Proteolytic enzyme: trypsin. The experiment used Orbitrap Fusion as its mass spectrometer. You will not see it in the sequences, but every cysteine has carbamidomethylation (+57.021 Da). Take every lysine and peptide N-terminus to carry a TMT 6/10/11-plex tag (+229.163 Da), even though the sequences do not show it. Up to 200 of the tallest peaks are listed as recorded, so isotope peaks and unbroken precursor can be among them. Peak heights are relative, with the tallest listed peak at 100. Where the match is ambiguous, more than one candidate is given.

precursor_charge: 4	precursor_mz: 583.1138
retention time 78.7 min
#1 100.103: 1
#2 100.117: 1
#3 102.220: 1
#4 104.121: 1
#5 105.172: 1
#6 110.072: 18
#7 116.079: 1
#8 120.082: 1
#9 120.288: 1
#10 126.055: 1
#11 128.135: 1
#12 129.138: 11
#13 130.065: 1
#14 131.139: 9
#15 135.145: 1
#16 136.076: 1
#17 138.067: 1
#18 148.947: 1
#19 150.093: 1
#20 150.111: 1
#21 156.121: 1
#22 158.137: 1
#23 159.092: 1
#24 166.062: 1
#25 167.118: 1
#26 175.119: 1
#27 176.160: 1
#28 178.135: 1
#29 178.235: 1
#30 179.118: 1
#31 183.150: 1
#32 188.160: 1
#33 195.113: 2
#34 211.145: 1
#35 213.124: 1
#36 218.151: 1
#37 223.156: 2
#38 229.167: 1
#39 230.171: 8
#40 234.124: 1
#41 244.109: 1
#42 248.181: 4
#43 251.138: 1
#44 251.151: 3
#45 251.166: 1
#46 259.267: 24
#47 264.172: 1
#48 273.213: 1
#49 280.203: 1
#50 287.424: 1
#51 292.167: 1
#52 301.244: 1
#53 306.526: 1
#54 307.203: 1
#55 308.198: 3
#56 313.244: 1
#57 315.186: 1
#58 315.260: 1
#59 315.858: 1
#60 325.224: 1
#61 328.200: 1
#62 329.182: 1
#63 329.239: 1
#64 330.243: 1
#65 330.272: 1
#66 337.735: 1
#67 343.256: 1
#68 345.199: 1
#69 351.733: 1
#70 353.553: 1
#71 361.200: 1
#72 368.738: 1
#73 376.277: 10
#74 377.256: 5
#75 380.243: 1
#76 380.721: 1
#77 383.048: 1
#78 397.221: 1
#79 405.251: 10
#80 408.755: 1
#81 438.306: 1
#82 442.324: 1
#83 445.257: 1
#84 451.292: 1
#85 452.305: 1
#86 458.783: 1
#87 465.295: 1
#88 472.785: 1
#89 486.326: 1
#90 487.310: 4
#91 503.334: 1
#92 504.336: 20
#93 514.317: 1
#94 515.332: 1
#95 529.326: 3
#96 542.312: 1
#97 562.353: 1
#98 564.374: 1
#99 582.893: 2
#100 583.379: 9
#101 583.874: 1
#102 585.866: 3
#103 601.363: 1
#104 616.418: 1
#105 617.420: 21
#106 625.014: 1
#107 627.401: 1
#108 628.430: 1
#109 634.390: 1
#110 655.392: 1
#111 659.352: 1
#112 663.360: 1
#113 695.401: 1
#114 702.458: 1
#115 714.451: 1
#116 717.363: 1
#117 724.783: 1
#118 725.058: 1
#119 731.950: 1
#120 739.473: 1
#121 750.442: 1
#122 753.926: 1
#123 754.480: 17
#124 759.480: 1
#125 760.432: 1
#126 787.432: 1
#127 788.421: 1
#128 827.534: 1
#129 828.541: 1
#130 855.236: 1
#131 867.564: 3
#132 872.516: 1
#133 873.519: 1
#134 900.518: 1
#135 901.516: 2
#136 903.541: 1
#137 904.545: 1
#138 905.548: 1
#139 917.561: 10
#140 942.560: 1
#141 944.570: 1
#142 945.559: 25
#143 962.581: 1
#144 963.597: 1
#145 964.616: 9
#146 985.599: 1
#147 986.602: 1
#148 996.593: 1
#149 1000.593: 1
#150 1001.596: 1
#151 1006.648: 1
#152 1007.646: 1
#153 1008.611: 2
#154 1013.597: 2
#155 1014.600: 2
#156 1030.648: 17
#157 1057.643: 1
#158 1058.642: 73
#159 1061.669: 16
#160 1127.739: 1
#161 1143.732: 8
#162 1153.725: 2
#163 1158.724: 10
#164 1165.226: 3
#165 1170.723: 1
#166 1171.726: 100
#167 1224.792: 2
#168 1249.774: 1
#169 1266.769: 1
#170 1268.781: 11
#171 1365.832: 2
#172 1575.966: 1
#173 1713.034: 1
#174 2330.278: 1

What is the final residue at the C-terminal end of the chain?
It is lysine (K).

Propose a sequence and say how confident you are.
N[Deamidated]KGWLIPPPLHLQK, probability 95%

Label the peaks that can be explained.
110.072  imm. H
128.135  reporter
129.138  reporter
131.139  reporter
159.092  imm. W
167.118  int PP-CO
183.150  int IP-CO
195.113  int PP
211.145  int IP
223.156  int LH-CO
230.171  whole tag
244.109  int GW
251.151  int LH
292.167  int PPP
308.198  int IPP
345.199  b1
351.733  b2^2
376.277  y1
380.243  b3^2
405.251  int IPPP
445.257  int PPLH
486.326  y2-H2O
487.310  y2-NH3
504.336  y2
542.312  int PPPLH
617.420  y3
655.392  int PPPLHL
702.458  b2
714.451  int KGWL
731.950  b9^2
754.480  y4
759.480  b3
867.564  y5
917.561  a4
945.559  b4
964.616  y6
1030.648  a5
1058.642  b5
1061.669  y7
1143.732  a6
1153.725  b6-H2O
1158.724  y8
1165.226  prec^2
1171.726  b6
1268.781  b7
1365.832  b8
1575.966  b10
1713.034  b11